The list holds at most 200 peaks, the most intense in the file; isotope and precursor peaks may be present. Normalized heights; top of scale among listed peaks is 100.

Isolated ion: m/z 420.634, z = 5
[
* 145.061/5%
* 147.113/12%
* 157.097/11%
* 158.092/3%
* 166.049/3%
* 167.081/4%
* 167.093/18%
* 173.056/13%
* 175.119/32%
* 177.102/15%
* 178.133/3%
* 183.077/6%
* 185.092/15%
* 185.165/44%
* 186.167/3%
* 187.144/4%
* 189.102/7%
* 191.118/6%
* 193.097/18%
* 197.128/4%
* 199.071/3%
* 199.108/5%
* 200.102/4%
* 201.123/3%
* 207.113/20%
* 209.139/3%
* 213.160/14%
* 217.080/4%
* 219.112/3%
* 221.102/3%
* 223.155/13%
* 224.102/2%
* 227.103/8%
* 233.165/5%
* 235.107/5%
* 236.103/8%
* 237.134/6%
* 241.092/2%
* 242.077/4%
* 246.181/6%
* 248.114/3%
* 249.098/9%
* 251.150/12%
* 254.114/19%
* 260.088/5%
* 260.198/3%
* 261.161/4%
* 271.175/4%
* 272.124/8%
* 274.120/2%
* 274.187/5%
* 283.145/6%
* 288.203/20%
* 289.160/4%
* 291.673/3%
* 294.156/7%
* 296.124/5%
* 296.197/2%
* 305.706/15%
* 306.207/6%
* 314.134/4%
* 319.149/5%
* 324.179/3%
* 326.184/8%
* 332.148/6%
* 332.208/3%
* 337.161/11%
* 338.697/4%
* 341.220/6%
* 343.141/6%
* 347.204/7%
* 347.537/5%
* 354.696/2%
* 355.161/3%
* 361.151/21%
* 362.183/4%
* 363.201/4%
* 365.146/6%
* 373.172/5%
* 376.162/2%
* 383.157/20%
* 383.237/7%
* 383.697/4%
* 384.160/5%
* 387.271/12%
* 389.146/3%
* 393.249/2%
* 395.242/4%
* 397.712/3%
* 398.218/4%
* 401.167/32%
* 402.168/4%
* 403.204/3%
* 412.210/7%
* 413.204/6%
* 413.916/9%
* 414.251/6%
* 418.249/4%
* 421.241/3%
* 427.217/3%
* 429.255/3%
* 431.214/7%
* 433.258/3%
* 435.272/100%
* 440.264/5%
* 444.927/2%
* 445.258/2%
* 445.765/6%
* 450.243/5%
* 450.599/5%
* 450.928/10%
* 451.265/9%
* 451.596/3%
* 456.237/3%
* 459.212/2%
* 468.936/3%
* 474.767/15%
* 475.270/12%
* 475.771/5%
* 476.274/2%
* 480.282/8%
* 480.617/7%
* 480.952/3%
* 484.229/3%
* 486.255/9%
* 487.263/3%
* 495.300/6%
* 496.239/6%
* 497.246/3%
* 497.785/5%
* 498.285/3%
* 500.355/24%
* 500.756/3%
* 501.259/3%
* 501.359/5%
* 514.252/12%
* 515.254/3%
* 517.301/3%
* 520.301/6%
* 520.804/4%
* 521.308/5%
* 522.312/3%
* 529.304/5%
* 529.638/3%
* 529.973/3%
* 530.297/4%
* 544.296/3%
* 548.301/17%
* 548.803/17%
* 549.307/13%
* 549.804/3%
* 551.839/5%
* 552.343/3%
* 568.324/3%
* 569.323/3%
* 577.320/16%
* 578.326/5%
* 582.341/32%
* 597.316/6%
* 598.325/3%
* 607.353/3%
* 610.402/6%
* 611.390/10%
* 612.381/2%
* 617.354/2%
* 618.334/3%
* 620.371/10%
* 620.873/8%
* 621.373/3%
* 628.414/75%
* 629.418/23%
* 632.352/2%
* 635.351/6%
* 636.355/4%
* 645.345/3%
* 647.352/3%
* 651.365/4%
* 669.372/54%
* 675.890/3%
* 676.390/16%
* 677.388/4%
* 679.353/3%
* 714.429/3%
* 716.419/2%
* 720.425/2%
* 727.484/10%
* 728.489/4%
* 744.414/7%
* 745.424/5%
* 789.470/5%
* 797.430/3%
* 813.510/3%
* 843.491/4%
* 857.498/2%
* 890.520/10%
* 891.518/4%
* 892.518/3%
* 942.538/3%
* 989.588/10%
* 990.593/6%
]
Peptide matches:
1. SPSELFAQHIVTIVHH(+57.02)VK - 45%
2. SPSELFAQHIVTIVH(+57.02)HVK - 25%
3. something unlisted - 30%
These differ only in where the modification sits.
Identified fragments (top candidate):
m/z 147.113: y1
m/z 246.181: y2
m/z 440.264: y3
m/z 577.320: y4
m/z 676.390: y5
m/z 338.697: y5²⁺
m/z 789.470: y6
m/z 395.242: y6²⁺
m/z 890.520: y7
m/z 445.765: y7²⁺
m/z 989.588: y8
m/z 495.300: y8²⁺
m/z 551.839: y9²⁺
m/z 620.371: y10²⁺
m/z 413.916: y10³⁺
m/z 480.282: y12³⁺
m/z 529.304: y13³⁺
m/z 185.092: b2
m/z 272.124: b3
m/z 401.167: b4
m/z 514.252: b5
m/z 675.890: y11-NH3²⁺
m/z 167.081: b2-H2O
m/z 254.114: b3-H2O
m/z 383.157: b4-H2O
m/z 496.239: b5-H2O
m/z 157.097: a2
m/z 373.172: a4
m/z 486.255: a5
m/z 296.124: int PSE-H2O
m/z 314.134: int PSE
m/z 337.161: int AQH
m/z 427.217: int PSEL
m/z 431.214: int VHH(+57.02)
m/z 450.243: int AQHI
m/z 451.265: int HIVT
m/z 484.229: int FAQH
m/z 544.296: int IVHH(+57.02)
m/z 384.160: b4-H2O isotope
m/z 402.168: b4 isotope
m/z 414.251: y10³⁺ isotope
m/z 480.617: y12³⁺ isotope
m/z 480.952: y12³⁺ 2nd isotope
m/z 487.263: a5 isotope
m/z 497.246: b5-H2O isotope
m/z 515.254: b5 isotope
m/z 529.638: y13³⁺ isotope
m/z 529.973: y13³⁺ 2nd isotope
m/z 552.343: y9²⁺ isotope
m/z 578.326: y4 isotope
m/z 620.873: y10²⁺ isotope
m/z 621.373: y10²⁺ 2nd isotope
m/z 677.388: y5 isotope
m/z 891.518: y7 isotope
m/z 892.518: y7 2nd isotope
m/z 990.593: y8 isotope

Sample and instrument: Sample species: Homo sapiens. Sample details: strain: HepG2; material: cells; genotype: overexpression of Flag/SBP-tagged PHF2; extract: anti-Flag affinity pull-down; treatment: bait: Flag/SBP-PHF2. Proteolysis: trypsin. The measurements used Q Exactive as the mass spectrometer and HCD for fragmentation.